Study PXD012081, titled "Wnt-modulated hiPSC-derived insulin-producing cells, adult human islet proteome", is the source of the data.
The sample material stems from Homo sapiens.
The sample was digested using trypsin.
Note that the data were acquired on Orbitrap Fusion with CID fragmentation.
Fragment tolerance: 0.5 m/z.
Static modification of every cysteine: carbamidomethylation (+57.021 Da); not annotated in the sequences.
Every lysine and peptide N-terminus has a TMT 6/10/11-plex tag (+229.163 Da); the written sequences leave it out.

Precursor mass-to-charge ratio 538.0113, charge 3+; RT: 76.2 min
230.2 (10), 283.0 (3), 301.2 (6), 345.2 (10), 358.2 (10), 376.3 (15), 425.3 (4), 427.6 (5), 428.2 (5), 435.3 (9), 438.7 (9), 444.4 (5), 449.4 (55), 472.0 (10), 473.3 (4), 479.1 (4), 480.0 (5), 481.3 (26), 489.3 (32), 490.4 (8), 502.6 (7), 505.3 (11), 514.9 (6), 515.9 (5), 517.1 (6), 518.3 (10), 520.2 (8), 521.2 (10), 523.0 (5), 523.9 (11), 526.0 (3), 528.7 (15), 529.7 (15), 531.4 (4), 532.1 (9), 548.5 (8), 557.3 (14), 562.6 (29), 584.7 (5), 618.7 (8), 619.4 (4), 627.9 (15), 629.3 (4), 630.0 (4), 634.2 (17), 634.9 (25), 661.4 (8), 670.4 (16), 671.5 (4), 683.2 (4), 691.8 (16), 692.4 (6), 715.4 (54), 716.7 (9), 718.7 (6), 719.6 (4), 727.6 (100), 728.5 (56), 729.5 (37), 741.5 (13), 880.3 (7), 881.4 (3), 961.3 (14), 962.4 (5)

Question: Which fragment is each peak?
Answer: 376.3 y1; 489.3 y2; 715.4 y4; 472.0 y6++; 528.7 y7++; 634.9 y9++; 345.2 b1; 444.4 b2; 557.3 b3; 670.4 b4; 741.5 b5; 449.4 b6++; 562.6 b8++; 358.2 y4++ or y1-H2O; 532.1 prec-H2O+++; 490.4 y2 isotope; 671.5 b4 isotope

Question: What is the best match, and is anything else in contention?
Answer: DVLLARPELK (high)

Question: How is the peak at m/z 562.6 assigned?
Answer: Assignment for m/z 562.6: b8++, i.e. the first 8 residues (DVLLARPE), charge 2+.